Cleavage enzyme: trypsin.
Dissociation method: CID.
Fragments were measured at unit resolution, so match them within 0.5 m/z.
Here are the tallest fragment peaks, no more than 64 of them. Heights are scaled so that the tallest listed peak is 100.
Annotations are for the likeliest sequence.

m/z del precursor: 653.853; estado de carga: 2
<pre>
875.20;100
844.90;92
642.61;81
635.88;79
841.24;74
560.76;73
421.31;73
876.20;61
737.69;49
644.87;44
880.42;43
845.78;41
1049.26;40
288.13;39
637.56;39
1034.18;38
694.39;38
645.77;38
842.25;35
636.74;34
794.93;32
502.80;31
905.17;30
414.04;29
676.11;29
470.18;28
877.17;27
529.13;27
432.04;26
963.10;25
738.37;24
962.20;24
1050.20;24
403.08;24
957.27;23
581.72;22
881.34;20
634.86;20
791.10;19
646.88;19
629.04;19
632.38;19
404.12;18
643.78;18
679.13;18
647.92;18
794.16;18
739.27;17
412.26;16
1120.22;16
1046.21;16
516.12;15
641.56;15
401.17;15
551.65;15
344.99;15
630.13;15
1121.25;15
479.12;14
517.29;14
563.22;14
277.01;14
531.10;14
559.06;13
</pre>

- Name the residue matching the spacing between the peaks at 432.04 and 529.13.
  The difference is 97.09, which corresponds to proline (P), residue mass 97.05.

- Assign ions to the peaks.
  y2 = 288.13; b4 = 344.99; y3 = 403.08; b5-H2O = 414.04; b5 = 432.04; y4 = 516.12; b6 = 529.13; y10²⁺ = 581.72; parent-H2O²⁺ = 644.87; y5 = 679.13; b8 = 791.10; y7 = 875.20; y7 iso1 = 876.20; y8 = 962.20; y9 = 1049.26; y9 iso1 = 1050.20

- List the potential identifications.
  1) SGISSPVYIDLR, confident

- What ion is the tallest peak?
  For m/z 875.20, the assignment is y7: the last 7 residues (PVYIDLR), charge 1+.

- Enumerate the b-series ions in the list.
  b4, b5, b6 and b8.

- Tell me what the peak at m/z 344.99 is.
  It is b4 at m/z 344.99: the first 4 residues (SGIS), charge 1+.